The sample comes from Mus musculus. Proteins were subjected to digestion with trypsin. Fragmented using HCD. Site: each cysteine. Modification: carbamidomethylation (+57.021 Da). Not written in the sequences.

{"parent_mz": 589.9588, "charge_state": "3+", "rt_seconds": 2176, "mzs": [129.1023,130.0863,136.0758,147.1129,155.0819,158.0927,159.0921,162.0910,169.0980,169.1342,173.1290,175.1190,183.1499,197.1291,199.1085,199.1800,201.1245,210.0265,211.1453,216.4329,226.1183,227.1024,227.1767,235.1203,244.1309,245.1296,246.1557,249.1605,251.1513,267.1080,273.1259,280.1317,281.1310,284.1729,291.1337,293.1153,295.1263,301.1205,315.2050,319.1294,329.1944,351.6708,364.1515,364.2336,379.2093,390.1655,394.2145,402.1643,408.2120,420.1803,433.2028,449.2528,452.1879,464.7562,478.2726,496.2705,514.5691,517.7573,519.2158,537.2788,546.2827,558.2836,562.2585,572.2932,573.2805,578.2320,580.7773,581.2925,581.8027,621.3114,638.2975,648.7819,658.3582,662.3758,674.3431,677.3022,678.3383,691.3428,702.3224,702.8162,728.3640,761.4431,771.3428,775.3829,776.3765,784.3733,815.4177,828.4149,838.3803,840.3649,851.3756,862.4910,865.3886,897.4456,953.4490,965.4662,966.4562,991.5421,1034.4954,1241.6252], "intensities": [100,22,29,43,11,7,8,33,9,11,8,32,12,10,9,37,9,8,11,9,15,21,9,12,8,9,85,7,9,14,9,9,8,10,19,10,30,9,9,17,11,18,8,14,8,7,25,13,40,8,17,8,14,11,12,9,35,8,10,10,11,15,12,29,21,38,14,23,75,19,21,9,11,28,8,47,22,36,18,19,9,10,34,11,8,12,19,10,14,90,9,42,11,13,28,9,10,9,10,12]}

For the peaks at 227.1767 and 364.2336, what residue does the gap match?
Taking the difference yields 137.0569, in agreement with histidine (H), residue mass 137.0589.

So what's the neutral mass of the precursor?
1766.855 Da, where the mass equals 3 times (m/z − 1.00728).

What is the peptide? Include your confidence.
LIHEGGAHIYVCGDAR
Probability: 0.99

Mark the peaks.
175.12 y1, 246.16 y2, 578.23 y5, 677.30 y6, 840.36 y7, 953.45 y8, 638.30 y12^2+, 702.82 y13^2+, 771.34 y14^2+, 514.57 y14^3+, 227.18 b2, 364.23 b3, 815.42 b8, 408.21 b8^2+, 464.76 b9^2+, 546.28 b10^2+, 158.09 y1-NH3, 537.28 b10-H2O^2+, 199.18 a2, 379.21 GAHI internal, 136.08 immonium Y